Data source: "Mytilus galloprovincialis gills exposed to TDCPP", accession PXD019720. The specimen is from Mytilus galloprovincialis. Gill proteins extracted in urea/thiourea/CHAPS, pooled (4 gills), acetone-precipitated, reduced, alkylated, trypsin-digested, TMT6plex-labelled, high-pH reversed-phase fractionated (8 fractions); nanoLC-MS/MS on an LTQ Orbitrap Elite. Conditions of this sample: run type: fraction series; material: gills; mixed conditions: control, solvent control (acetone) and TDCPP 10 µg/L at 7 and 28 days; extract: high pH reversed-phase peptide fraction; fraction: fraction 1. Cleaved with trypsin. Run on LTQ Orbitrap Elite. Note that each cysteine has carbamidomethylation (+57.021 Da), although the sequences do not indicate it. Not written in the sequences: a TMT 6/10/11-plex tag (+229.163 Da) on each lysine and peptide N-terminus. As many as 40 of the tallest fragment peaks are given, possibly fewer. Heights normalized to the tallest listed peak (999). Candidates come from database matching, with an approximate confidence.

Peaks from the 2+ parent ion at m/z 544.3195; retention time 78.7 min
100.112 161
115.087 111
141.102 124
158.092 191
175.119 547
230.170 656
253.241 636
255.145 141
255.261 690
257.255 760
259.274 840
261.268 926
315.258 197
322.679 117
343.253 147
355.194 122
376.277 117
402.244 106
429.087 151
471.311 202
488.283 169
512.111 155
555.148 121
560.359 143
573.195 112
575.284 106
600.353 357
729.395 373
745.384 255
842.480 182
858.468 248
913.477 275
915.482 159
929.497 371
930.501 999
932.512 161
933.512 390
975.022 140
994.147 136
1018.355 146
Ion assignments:
* 175.12 = y1 +R
* 488.28 = y4 +ELA
* 745.38 = y6 +QE
* 343.25 = b1 +I
* 471.31 = b2 +Q
* 600.35 = b3 +E
* 729.40 = b4 +E
* 842.48 = b5 +L
* 158.09 = y1-NH3
* 315.26 = a1
* 230.17 = intact tag
Matches:
1) IQEELAR, 98%
Precursor mass error: +0.8 ppm
Matched intensity: 27%
Backbone bonds with an ion: 6 of 6
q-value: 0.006
Order not fixed by the main ion series: none